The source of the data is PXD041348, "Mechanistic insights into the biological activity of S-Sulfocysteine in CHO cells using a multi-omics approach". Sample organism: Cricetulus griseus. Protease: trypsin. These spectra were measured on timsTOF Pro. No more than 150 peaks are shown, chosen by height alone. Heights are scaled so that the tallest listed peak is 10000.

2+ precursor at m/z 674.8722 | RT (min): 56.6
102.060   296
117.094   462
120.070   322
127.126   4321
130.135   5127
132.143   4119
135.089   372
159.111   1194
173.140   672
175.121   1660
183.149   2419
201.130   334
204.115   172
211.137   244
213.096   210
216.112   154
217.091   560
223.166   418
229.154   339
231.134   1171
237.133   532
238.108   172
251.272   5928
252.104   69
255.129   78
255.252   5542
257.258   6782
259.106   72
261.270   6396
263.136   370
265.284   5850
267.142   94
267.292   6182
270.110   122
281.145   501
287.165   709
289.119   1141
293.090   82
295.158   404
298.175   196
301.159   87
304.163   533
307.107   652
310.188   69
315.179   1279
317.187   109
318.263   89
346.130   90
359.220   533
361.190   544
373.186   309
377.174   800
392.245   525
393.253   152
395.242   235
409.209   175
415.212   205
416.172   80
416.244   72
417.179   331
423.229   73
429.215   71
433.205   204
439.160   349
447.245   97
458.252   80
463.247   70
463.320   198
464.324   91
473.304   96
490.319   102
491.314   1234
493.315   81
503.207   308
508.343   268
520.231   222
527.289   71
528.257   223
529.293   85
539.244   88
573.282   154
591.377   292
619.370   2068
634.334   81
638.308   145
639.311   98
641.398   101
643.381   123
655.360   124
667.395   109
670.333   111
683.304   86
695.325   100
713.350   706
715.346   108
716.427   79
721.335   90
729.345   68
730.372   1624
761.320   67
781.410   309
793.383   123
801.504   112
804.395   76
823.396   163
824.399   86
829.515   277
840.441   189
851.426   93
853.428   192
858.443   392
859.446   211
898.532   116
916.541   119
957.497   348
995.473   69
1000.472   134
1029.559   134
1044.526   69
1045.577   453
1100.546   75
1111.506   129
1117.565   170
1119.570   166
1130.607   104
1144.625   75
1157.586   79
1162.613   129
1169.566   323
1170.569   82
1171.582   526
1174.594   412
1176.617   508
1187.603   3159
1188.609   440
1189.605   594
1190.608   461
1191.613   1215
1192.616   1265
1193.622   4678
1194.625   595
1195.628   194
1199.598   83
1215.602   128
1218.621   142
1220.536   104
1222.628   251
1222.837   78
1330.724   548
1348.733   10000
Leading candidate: [TMTpro]-SVQPISEER 90%
Modifications: a TMTpro tag on the N-terminus
Elemental formula: C51[13C]7H98N14[15N]2O20
Theoretical neutral mass: 1347.7319 Da
Error: -1.5 ppm
Intensity explained: 31%
Precursor neutral mass: 1347.730 Da
Marked peaks:
  175.121 y1
  304.163 y2
  433.205 y3
  520.231 y4
  730.372 y6
  858.443 y7
  957.497 y8
  392.245 b1
  491.314 b2
  619.370 b3
  716.427 b4
  829.515 b5
  916.541 b6
  1045.577 b7
  416.172 y3-NH3
  503.207 y4-NH3
  252.104 y4-NH3^2
  713.350 y6-NH3
  473.304 b2-H2O
  898.532 b6-H2O
  1157.586 b8-NH3
  463.320 a2
  591.377 a3
  1348.733 precursor
  127.126 tag reporter
  130.135 tag reporter
  132.143 tag reporter
  464.324 a2 13C
  859.446 y7 13C